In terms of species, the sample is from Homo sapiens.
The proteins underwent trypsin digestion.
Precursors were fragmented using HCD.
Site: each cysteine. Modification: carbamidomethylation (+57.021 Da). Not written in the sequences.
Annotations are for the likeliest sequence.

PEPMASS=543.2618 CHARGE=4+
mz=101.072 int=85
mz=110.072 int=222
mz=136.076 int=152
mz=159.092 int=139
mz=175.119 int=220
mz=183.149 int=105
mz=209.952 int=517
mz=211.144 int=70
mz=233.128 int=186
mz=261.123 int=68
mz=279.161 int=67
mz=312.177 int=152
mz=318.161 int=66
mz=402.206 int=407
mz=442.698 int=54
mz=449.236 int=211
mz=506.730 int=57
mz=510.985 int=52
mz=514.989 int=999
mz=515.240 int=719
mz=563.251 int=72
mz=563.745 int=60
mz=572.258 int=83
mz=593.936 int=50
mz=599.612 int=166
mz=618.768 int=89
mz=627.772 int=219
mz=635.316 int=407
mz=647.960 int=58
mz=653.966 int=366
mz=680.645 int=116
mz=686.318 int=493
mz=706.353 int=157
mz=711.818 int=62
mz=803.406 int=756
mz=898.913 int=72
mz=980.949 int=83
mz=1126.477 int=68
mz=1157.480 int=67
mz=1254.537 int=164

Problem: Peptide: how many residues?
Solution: The peptide is 17 residues long.

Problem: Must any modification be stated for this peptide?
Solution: No modification to report.

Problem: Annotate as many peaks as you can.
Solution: 175.119 -> y(1)+, 312.177 -> y(2)+, 449.236 -> y(3)+, 635.316 -> y(4)+, 318.161 -> y(4)++, 706.353 -> y(5)+, 803.406 -> y(6)+, 402.206 -> y(6)++, 898.913 -> y(14)++, 599.612 -> y(14)+++, 653.966 -> y(15)+++, 686.318 -> y(16)+++, 514.989 -> y(16)++++, 211.144 -> b(2)+, 183.149 -> a(2)+, 233.128 -> int PY-CO, 261.123 -> int PY, 101.072 -> immonium Q, 110.072 -> immonium H, 136.076 -> immonium Y, 159.092 -> immonium W, 515.240 -> y(16)++++ M+1

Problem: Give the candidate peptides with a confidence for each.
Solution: IPYQDRESYSQPAWHHR
Chance of being right: 0.99